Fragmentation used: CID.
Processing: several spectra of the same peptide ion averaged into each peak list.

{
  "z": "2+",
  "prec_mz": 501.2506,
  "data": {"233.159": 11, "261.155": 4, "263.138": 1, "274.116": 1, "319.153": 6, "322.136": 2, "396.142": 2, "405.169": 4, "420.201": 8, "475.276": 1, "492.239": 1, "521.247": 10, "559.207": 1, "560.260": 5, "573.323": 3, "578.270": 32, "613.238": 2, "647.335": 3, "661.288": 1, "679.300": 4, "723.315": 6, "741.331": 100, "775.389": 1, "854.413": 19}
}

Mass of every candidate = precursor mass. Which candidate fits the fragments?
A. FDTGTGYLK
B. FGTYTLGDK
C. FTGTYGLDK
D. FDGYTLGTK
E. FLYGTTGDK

It's E: FLYGTTGDK.

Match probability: 0.99
Interpreted peaks: 233.159 = a2, 261.155 = b2, 319.153 = y3, 322.136 = internal YGT, 420.201 = y4, 492.239 = prec-H2O(2+), 521.247 = y5, 560.260 = y6-H2O, 578.270 = y6, 723.315 = y7-H2O, 741.331 = y7, 854.413 = y8